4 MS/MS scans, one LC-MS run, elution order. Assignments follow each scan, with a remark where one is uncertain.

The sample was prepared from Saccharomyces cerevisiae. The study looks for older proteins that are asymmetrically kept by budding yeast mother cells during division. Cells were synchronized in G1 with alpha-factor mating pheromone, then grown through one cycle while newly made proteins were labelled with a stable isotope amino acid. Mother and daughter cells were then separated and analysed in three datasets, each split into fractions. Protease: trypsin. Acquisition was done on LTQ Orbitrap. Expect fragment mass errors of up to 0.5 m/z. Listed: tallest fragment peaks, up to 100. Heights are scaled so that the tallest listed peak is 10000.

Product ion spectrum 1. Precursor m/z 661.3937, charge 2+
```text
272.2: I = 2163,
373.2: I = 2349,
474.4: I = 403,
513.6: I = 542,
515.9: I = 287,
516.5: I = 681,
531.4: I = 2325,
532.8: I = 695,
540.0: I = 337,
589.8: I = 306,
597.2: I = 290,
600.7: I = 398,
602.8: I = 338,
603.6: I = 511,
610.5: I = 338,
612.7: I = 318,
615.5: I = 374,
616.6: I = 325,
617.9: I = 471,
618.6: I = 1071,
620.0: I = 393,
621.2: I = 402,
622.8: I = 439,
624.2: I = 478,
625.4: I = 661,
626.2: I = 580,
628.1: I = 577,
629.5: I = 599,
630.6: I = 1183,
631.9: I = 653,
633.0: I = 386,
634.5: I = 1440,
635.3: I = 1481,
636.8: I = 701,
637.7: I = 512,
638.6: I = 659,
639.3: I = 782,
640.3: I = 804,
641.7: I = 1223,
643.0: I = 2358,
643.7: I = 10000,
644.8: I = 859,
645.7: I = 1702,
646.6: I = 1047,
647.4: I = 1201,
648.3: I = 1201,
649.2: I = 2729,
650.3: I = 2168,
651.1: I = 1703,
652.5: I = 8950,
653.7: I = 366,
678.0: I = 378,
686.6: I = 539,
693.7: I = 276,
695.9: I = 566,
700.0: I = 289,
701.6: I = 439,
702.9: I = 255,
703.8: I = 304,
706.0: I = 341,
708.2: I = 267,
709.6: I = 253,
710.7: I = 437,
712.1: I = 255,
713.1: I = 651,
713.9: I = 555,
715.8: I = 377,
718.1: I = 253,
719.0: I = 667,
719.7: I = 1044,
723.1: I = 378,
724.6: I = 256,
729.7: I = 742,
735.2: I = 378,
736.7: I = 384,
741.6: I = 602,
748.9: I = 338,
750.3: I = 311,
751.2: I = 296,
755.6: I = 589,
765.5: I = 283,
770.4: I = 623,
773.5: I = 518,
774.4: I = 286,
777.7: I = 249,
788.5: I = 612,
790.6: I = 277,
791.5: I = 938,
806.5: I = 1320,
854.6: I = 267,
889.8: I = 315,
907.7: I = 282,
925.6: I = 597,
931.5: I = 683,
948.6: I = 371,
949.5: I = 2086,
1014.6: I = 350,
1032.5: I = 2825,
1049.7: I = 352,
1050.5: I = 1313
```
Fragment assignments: none
Likeliest peptide: unassigned

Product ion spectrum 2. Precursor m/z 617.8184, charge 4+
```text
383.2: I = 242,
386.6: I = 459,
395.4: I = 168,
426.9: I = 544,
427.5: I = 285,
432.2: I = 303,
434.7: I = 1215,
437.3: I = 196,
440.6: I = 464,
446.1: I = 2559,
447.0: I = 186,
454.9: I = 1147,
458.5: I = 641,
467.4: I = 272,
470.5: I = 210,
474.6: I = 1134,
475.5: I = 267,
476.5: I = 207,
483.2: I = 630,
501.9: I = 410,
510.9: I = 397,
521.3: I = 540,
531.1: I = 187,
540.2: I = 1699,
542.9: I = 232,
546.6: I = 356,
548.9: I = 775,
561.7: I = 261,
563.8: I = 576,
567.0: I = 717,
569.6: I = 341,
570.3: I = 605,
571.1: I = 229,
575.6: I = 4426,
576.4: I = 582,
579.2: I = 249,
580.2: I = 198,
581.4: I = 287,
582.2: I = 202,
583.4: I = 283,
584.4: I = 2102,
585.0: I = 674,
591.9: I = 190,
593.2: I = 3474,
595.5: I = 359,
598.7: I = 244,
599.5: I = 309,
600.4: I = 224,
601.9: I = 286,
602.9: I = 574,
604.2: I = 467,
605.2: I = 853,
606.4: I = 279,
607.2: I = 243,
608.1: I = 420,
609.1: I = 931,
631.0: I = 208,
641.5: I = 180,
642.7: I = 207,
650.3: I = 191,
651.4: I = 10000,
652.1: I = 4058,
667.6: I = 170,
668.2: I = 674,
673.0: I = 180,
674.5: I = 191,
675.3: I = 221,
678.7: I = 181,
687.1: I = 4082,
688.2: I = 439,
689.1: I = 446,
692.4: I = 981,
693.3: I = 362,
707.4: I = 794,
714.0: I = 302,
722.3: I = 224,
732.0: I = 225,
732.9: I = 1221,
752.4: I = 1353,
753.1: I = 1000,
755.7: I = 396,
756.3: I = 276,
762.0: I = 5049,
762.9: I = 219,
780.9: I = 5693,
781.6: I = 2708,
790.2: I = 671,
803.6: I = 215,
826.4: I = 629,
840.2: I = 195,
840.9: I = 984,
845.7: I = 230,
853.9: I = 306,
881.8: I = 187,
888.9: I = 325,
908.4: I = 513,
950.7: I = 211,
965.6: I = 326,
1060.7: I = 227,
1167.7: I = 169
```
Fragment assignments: none
Likeliest peptide: no peptide assigned

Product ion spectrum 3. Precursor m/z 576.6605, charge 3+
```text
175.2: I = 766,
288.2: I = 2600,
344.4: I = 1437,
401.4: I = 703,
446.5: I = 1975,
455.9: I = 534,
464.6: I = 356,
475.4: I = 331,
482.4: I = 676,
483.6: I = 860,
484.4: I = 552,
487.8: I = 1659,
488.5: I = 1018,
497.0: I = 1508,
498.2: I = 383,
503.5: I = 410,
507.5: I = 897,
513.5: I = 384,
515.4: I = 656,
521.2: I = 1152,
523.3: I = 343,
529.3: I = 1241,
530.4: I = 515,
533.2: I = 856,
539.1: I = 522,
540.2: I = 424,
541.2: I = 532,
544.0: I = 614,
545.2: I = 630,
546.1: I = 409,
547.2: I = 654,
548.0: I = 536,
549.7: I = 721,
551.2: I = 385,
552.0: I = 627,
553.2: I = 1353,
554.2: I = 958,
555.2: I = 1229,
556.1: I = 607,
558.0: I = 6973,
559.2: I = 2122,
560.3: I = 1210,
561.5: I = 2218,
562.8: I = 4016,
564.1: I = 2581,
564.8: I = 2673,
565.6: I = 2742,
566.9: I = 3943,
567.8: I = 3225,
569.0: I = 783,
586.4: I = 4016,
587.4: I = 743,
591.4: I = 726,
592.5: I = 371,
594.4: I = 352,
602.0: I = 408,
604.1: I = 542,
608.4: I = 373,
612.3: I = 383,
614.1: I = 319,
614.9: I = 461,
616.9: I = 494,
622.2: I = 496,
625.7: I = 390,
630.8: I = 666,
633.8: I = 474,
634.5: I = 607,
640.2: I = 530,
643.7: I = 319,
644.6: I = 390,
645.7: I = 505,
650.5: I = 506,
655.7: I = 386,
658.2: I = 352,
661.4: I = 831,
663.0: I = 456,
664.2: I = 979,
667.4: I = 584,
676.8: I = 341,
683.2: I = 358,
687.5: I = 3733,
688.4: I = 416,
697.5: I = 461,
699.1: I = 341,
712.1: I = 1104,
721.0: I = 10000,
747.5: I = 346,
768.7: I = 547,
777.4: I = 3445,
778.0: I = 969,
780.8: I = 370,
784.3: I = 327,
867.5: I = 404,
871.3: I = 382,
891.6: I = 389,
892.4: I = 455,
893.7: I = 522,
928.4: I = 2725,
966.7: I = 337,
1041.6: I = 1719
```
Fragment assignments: y1+ (175.2), y2+ (288.2), y6++ (344.4), y3+ (401.4), b5+ (482.4), y10-H2O++ (507.5), b12++ or b6-H2O+ (521.2), y4+ (529.3), y4+ 13C (530.4), y11-H2O++ (558.0), b13-H2O++ (562.8), y11++ (566.9), y5+ (586.4), y5+ 13C (587.4), b15++ (664.2), y6+ (687.5), y6+ 13C (688.4), b8+ (697.5), b16-H2O++ (712.1), b16++ (721.0), b17++ (777.4), b9+ (784.3), b10+ (871.3), b11+ (928.4), b12+ (1041.6)
Likeliest peptide: LPASLGGTSSGITGQLIR [99%]

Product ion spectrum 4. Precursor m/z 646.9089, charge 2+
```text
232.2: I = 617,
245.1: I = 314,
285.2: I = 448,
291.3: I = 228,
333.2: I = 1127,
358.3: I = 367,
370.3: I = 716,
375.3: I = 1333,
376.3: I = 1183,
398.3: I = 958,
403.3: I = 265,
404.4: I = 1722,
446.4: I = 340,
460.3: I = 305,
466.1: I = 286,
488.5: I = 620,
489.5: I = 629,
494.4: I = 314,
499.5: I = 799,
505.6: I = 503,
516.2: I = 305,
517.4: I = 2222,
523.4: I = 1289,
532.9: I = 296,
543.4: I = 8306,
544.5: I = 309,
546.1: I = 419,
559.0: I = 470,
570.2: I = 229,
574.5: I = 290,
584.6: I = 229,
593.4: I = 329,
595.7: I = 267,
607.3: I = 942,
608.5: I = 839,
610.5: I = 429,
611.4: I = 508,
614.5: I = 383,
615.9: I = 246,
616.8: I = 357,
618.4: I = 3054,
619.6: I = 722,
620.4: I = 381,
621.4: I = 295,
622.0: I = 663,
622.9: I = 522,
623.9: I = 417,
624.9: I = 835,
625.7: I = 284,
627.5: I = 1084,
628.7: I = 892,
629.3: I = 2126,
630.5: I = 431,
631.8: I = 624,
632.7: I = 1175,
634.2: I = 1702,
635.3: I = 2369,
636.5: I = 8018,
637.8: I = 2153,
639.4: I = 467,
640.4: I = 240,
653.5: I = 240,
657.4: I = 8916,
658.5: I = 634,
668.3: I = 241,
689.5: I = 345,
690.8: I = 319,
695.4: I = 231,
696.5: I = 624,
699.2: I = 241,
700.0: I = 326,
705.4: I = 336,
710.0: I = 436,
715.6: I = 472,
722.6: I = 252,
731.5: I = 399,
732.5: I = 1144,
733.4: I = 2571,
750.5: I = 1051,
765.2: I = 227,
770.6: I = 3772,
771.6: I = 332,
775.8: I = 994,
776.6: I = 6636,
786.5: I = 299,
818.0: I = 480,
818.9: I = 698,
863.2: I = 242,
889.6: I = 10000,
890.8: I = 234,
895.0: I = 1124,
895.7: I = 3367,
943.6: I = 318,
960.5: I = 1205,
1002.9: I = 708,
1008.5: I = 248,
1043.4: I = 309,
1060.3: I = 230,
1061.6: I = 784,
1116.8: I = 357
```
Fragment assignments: b4+ (523.4), b5-H2O+ (618.4), b5-H2O+ 13C (619.6), b5+ (636.5), precursor-H2O++ (637.8), y6+ (657.4), y6+ 13C (658.5), b6-H2O+ (689.5), a7+ (750.5), y7+ (770.6), y7+ 13C (771.6)
Likeliest peptide: VIFYLAAIVRK [60%]